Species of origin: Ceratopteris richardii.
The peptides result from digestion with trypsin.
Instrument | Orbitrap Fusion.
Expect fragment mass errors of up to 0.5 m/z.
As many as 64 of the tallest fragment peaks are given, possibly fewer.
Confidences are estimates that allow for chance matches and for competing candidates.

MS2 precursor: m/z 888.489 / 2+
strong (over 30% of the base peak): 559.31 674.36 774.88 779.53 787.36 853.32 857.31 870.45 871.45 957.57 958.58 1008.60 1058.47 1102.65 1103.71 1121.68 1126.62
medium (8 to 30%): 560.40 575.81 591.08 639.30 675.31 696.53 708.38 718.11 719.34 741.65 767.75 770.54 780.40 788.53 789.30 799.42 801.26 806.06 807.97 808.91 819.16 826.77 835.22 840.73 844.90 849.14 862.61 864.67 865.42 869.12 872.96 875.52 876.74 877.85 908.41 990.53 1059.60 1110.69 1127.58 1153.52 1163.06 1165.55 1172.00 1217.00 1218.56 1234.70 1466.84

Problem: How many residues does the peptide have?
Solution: Residue count: 17.

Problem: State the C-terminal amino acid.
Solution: R (arginine).

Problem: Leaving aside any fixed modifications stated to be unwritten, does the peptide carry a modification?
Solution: Nope.

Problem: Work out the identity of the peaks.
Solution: 559.31 = y5, 674.36 = y6 +D, 787.36 = y7 +L, 957.57 = y9 +GL, 1058.47 = y10 +T, 779.53 = y15 2+, 1102.65 = b11, 560.40 = y5 isotope, 675.31 = y6 isotope, 788.53 = y7 isotope

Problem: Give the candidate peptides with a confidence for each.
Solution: FAPAAFLTGLLDPVTSR
Confidence: 0.99

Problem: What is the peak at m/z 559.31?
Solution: m/z 559.31 corresponds to y5, i.e. the last 5 residues (PVTSR), charge 1+.

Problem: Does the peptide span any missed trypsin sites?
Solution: No site was missed.

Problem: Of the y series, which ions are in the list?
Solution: y5, y6, y7, y9, y10 and y15.

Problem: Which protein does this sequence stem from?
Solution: AB hydrolase-1 domain-containing protein (KP509_20G031500, A0A8T2SE84), residues 310 to 326.